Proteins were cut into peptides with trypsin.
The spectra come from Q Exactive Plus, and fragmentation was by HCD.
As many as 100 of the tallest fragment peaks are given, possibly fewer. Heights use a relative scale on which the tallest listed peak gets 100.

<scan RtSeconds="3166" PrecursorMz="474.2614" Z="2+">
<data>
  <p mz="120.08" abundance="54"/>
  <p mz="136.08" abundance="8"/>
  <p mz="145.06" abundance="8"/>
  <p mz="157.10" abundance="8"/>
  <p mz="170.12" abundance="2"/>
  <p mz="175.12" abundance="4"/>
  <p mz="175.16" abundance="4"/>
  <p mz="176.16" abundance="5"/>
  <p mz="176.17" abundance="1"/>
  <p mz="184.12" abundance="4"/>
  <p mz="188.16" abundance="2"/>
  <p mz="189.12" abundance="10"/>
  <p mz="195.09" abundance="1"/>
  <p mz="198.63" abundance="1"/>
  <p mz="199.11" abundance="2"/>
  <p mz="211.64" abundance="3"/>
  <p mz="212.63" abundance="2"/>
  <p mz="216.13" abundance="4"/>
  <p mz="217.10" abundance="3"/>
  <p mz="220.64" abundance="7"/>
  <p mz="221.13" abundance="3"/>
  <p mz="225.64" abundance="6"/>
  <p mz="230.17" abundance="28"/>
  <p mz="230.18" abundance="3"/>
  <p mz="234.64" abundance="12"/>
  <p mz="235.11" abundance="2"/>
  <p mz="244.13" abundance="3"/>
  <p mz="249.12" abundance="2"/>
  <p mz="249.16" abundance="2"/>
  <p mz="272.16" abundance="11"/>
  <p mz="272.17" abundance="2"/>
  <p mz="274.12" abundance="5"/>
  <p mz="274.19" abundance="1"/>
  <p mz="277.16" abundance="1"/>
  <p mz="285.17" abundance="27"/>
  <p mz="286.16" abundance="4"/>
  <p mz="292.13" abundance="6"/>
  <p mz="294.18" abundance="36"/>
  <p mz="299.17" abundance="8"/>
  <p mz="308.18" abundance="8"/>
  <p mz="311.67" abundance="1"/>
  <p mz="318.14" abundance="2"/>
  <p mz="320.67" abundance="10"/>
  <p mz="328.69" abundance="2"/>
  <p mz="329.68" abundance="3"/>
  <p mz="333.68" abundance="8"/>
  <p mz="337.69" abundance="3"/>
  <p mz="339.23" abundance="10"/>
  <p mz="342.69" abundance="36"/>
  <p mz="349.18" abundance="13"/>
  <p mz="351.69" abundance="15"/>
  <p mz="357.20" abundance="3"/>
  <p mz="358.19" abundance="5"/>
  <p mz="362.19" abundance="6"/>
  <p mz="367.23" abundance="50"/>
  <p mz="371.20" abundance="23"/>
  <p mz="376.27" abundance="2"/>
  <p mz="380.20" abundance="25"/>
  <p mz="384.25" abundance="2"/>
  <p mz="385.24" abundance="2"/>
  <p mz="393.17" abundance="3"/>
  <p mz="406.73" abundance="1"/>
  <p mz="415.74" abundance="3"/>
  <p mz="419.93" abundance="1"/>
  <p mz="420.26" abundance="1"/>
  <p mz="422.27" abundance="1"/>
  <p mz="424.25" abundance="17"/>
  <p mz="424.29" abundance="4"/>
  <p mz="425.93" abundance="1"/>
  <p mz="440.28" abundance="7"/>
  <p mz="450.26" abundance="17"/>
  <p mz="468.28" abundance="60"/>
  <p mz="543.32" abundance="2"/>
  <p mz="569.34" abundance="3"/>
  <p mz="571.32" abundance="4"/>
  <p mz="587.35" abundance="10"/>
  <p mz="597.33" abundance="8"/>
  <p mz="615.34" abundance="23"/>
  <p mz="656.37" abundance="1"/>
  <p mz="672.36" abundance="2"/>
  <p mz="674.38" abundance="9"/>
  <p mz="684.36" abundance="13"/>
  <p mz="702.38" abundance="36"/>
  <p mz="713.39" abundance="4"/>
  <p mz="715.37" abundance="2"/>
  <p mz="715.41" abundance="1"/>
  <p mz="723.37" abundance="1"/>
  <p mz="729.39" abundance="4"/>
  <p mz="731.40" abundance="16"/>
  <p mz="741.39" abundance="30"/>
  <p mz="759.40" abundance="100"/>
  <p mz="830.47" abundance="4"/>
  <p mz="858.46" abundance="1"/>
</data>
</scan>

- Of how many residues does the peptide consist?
  The peptide is 7 residues long.

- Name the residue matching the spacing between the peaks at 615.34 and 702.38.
  The residue matching the gap of 87.04 is serine (S), residue mass 87.03.

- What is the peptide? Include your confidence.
  [TMT6plex]-HTFSGVA
Confidence: 0.95

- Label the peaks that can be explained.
  - 120.08: Imm-F
- 145.06: internal-SG
- 157.10: internal-GV
- 189.12: y2
- 217.10: internal-FS-H2O
- 221.13: internal-TF-CO
- 230.17: intact tag
- 235.11: internal-FS
- 244.13: internal-SGV
- 249.12: internal-TF
- 274.12: internal-FSG-H2O
- 292.13: internal-FSG
- 339.23: a1
- 342.69: b4-H2O++
- 351.69: b4++
- 367.23: b1
- 371.20: b5-H2O++
- 380.20: b5++
- 393.17: internal-TFSG
- 440.28: a2
- 450.26: b2-H2O
- 468.28: b2
- 587.35: a3
- 597.33: b3-H2O
- 615.34: b3
- 674.38: a4
- 684.36: b4-H2O
- 702.38: b4
- 731.40: a5
- 741.39: b5-H2O
- 759.40: b5
- 830.47: a6
- 858.46: b6

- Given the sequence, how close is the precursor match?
  Calculated m/z 474.2610 implies an error of +0.8 ppm.

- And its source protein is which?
  Alpha-2-HS-glycoprotein (AHSG, P12763, Bos taurus), residues 313 to 319.

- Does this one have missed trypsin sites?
  The peptide contains none.

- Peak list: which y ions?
  y2.